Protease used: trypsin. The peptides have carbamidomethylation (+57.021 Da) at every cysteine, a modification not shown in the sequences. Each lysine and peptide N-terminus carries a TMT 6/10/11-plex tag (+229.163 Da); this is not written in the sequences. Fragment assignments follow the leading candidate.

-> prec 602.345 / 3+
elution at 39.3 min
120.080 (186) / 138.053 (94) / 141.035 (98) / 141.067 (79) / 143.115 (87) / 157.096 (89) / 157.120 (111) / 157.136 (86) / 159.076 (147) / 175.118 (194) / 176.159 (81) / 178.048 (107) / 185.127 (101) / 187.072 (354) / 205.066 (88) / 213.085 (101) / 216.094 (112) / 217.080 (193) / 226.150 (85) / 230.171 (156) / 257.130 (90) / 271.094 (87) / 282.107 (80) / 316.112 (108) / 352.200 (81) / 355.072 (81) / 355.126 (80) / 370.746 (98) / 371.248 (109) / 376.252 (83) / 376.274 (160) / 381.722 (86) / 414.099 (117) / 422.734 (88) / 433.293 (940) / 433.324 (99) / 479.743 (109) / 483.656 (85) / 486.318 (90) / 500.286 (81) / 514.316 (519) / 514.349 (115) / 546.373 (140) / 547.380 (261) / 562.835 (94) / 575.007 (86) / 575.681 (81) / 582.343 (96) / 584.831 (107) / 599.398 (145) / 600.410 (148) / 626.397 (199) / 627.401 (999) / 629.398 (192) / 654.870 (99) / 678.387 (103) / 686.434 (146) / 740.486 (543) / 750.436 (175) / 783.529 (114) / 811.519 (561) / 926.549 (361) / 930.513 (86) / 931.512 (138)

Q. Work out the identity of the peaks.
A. 376.274 = y1, 433.293 = y2, 546.373 = y3, 750.436 = y5, 514.316 = b4, 627.401 = b5, 740.486 = b6, 811.519 = b7, 926.549 = b8, 686.434 = y5-CH4SO, 783.529 = a7, 159.076 = int(AD-CO), 185.127 = int(AI), 187.072 = int(AD), 316.112 = int(ADE), 230.171 = whole tag

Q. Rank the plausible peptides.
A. {"VGGAILADEM(ox)GLGK": "confident"}

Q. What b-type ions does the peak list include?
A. b4, b5, b6, b7 and b8.